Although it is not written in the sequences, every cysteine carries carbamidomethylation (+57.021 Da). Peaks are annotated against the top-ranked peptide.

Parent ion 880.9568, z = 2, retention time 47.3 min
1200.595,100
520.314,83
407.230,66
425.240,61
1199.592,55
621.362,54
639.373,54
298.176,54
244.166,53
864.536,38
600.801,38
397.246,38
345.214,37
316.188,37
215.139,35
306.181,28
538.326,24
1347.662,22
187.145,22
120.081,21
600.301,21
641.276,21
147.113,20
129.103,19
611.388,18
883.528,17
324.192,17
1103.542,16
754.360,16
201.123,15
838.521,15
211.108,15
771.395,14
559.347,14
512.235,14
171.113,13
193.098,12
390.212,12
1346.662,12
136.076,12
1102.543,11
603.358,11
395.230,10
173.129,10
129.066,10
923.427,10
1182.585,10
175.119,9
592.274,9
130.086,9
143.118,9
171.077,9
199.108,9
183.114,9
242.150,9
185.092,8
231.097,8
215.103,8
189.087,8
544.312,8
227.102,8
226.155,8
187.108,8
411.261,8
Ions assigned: 147.11 y1; 1102.54 y10; 1199.59 y11; 600.30 y11^2; 1346.66 y12; 215.14 b2; 316.19 b3; 129.10 y1-18; 130.09 y1-17; 298.18 b3-18; 397.25 b4-18; 544.31 b5-18; 187.15 a2; 512.24 int. PPSTE; 641.28 int. PPSTEE; 120.08 immonium F
Best match: TLTVFPPSTEELQGNK
Conf.: highly likely, 90%
Modifications: none | Elemental formula: C78H125N19O27 | Precursor mass error: -0.1 ppm | Bonds covered: 6 of 15 | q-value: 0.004 | Precursor neutral mass: 1759.899 Da | Cleavage: one end was not made by the enzyme

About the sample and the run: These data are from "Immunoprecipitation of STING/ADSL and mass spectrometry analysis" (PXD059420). The sample was obtained from Homo sapiens. The sample: strain: BT-549; material: cells; genotype: Flag-STING expression; treatment: anti-Flag immunoprecipitation. The proteins were cleaved with trypsin. Tandem mass spectra were obtained on LTQ Orbitrap Elite by means of HCD fragmentation.